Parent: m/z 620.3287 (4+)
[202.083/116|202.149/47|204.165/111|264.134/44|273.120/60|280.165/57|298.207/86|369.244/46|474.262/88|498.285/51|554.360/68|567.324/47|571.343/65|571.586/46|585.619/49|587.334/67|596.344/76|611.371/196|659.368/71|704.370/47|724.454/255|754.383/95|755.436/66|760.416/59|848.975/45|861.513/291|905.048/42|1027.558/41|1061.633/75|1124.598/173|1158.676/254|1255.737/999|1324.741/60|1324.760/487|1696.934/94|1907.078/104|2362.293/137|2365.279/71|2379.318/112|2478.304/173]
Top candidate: NSAK(+4)S(ph)PLAAK(+4)S(ph)PPSLHLLEAFK(+4)
Reliability: 0.98
Not ruled out: nothing close
Monoisotopic mass: 2477.2874 Da
Precursor error: -0.7 ppm
Intensity explained: 74%
Bond coverage: 13 of 21
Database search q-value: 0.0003
Ions assigned: 202.083 b2, 204.165 internal-AK(+4), 273.120 b3, 298.207 y2, 369.244 y3, 474.262 b5-H3PO4, 498.285 y4, 585.619 b16+++, 611.371 y5, 724.454 y6, 755.436 b8-H3PO4, 760.416 b15-H3PO4++, 848.975 y15++, 861.513 y7, 905.048 y17-H3PO4++, 1061.633 y9, 1158.676 y10, 1255.737 y11, 1324.760 y12-H3PO4, 1696.934 y15, 1907.078 y17, 2478.304 prec

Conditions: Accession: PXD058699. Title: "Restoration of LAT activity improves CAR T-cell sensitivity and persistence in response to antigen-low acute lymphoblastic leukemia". Sampled organism(s): Homo sapiens. Cleaved with trypsin. Analysis was carried out on Q Exactive HF-X. Charge deconvolution was applied to those fragments whose charge was readable.